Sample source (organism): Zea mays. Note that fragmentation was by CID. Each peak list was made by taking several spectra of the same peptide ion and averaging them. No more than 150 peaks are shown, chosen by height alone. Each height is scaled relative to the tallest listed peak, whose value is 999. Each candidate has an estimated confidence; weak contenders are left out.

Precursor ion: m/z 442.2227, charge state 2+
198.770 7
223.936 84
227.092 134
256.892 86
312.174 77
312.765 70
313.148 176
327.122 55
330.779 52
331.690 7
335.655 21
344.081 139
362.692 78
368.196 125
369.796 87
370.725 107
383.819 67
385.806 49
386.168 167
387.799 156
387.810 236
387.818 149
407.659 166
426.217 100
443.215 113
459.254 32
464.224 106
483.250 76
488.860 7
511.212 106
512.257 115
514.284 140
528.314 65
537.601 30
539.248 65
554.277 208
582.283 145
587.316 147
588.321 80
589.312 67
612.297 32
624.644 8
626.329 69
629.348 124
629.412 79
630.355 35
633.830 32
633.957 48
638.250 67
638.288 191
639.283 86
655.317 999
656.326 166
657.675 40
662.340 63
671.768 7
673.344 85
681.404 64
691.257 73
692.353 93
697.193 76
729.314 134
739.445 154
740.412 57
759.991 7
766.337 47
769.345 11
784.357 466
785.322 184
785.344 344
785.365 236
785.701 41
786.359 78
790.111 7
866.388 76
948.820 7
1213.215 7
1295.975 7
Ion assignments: 312.174 (y2 +HR) | 426.217 (y3 +N) | 554.277 (y4 +Q) | 655.317 (y5 +T) | 784.357 (y6 +E) | 638.288 (y5-17) | 766.337 (y6-18) | 639.283 (y5-17 isotope) | 656.326 (y5 isotope) | 785.365 (y6 isotope) | 786.359 (y6 2nd isotope)
Best match: VETQNHR
Confidence in the match: almost certain
Lower-ranked matches: n/a
PTMs: none